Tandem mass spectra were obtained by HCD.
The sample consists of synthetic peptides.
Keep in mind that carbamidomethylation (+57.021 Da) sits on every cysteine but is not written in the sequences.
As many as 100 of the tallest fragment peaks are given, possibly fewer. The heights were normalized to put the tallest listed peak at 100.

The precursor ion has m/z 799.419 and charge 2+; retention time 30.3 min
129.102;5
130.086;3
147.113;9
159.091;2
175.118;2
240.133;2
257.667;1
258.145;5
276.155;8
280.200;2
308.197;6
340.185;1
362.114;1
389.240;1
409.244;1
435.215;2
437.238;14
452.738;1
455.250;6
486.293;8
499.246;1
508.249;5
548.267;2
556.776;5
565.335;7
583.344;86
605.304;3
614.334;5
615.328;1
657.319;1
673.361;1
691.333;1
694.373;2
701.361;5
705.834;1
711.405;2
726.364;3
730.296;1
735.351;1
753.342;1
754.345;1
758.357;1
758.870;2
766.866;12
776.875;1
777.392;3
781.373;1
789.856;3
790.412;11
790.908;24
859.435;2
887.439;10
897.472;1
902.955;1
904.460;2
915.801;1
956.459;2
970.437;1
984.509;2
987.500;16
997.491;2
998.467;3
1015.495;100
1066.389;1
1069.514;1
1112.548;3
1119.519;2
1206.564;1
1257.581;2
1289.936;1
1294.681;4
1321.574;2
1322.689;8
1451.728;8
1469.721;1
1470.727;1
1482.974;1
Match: RLTNESWQPPIEK - 99%
Molecular formula: C71H112N20O22; Explained intensity: 84%; Residues the ladder does not order: R1-E5
Labelled peaks: 129.102 (y1-H2O) | 130.086 (y1-NH3) | 147.113 (y1) | 159.091 (immonium W) | 258.145 (y2-H2O) | 276.155 (y2) | 308.197 (PPI internal) | 340.185 (PIE internal) | 389.240 (y3) | 435.215 (b7-H2O++) | 437.238 (PPIE internal) | 486.293 (y4) | 499.246 (b8-H2O++) | 508.249 (b8++) | 548.267 (b9-NH3++) | 556.776 (b9++) | 565.335 (y5-H2O) | 583.344 (y5) | 605.304 (b10++) | 614.334 (b5) | 673.361 (a6) | 694.373 (y6-NH3) | 701.361 (b6) | 711.405 (y6) | 726.364 (b12++) | 790.412 (parent-H2O++) | 790.908 (parent-NH3++) | 887.439 (b7) | 897.472 (y7) | 984.509 (y8) | 987.500 (a8) | 997.491 (b8-H2O) | 998.467 (b8-NH3) | 1015.495 (b8) | 1112.548 (b9) | 1294.681 (a11) | 1322.689 (b11) | 1451.728 (b12)